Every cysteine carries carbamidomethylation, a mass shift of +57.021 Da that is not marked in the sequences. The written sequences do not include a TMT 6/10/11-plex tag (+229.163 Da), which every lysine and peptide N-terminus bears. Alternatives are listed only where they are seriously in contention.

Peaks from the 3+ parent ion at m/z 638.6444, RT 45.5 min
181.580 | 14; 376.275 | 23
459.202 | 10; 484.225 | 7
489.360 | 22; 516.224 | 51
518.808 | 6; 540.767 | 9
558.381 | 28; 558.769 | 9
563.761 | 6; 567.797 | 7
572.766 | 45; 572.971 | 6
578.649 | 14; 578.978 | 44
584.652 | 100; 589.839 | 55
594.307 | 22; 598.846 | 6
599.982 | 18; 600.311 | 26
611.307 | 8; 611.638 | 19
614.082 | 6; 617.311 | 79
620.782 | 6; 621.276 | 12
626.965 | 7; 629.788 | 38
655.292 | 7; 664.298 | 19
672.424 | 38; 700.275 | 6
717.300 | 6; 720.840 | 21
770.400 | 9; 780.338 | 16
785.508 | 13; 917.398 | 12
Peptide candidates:
- M(+15.99)NSSDHNLNS(+79.97)LK: 99%
Modifications: oxidation on M1 and phosphorylation on S10
Monoisotopic mass: 1912.9120 Da
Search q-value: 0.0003
Protein match: Uncharacterized protein (PF3D7_1248700, Q8I4U7)
Residues: 1796-1807
Taxon: Plasmodium falciparum
Order taken from the database: M1-D5
Matched peaks: 376.275 (y1); 489.360 (y2); 770.400 (y4); 567.797 (y7++); 780.338 (b5); 917.398 (b6); 459.202 (b6++); 516.224 (b7++); 572.766 (b8++); 629.788 (b9++); 558.381 (y3-H3PO4); 672.424 (y4-H3PO4); 785.508 (y5-H3PO4); 518.808 (y7-H3PO4++); 563.761 (b8-H2O++); 620.782 (b9-H2O++); 621.276 (b9-NH3++); 664.298 (b10-H3PO4++); 720.840 (b11-H3PO4++); 617.311 (parent-CH4SO+++)

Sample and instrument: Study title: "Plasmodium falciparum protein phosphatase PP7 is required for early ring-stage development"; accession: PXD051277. Derived from Plasmodium falciparum 3D7. Conditions of this sample: strain: 3D7 DiCre PP7-HA:loxP; material: schizonts (saponin-lysed parasite pellet); medium: RPMI 1640 with Albumax II in human erythrocytes; extract: SMOAC phosphopeptide enrichment, basic reversed-phase fractionation; tmt channels: vehicle (DMSO) vs rapamycin-induced PP7 disruption, 5 each; fraction: fraction 4. Protease for the digest: trypsin. Tandem mass spectra were obtained on Orbitrap Eclipse by means of CID fragmentation.